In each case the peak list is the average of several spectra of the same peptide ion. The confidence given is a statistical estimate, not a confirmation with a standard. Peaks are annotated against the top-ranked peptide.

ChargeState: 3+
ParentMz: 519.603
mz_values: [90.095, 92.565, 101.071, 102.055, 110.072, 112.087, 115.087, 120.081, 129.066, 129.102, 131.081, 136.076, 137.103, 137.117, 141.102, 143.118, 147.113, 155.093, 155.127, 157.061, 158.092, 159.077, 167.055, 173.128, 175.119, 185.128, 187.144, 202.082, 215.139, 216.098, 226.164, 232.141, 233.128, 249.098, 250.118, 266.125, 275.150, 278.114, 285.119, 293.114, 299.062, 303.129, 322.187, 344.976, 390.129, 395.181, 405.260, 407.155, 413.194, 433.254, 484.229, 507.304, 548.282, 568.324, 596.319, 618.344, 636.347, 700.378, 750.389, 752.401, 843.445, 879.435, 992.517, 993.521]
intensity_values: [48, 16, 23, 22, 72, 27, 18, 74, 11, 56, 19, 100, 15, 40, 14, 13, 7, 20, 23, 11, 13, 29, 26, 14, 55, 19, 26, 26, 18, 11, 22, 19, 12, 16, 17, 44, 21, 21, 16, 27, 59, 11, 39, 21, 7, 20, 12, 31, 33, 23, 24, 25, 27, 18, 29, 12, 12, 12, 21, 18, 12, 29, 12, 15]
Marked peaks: 155.127 (y1), 226.164 (y2), 266.125 (b2), 413.194 (b3), 484.229 (b4), 137.117 (y1-H2O), 249.098 (b2-NH3), 395.181 (b3-H2O), 407.155 (int(NYE)), 101.071 (immonium Q), 102.055 (immonium E), 110.072 (immonium H), 120.081 (immonium F), 136.076 (immonium Y)
Peptide call: HQFAQSLNYEIAK(+8), probability 90%
Elemental formula: C64[13C]6H105N17[15N]2O21
Calculated mass: 1555.7874 Da
Bond coverage: 5 of 12
Stretches of unproven order: H1-Q2, Q5-I11

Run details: Sample origin: Escherichia coli. The spectra were recorded with HCD fragmentation.